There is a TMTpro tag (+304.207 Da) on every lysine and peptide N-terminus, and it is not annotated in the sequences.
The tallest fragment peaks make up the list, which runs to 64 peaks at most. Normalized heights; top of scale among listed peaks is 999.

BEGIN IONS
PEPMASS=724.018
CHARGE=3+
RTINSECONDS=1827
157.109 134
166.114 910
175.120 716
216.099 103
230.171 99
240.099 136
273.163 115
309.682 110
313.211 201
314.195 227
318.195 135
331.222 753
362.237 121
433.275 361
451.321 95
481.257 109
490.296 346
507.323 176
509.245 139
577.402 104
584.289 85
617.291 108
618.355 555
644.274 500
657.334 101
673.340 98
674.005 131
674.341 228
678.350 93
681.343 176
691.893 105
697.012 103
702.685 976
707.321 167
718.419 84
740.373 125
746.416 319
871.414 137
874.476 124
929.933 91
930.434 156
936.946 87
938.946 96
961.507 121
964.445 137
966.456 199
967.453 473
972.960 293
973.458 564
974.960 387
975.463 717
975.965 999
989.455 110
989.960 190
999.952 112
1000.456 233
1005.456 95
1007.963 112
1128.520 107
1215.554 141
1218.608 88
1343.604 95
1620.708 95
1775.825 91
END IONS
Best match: GAGQQQSQEM[Oxidation]MEVDRR
Confidence: low, 50%
Lower-ranked matches: GAGQQQSQEMM[Oxidation]EVDRR (low, 50%)
Taxon: Mus musculus
Peak labels, assuming the first: 157.109 = y1-H2O, 166.114 = y2^2, 175.120 = y1, 273.163 = y4^2, 313.211 = y2-H2O, 314.195 = y2-NH3, 331.222 = y2, 362.237 = b1, 433.275 = b2, 490.296 = b3, 618.355 = b4, 657.334 = y5-NH3, 702.685 = prec-CH4SO^3, 718.419 = a5, 746.416 = b5, 874.476 = b6, 961.507 = b7, 989.455 = b15-H2O^2, 989.960 = b15-NH3^2, 1218.608 = b9, 1775.825 = b14-CH4SO

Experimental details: The sample under study is from Mus musculus. The study examines how protein solubility in mouse cerebellum changes with age, profiling soluble and insoluble (insolubilome) tissue fractions. Samples were pooled in one 18-plex TMT set, and each run is one basic pH reverse phase fraction of that pooled mix. Digested with trypsin. Fragmentation: HCD; instrument: Orbitrap Exploris 480.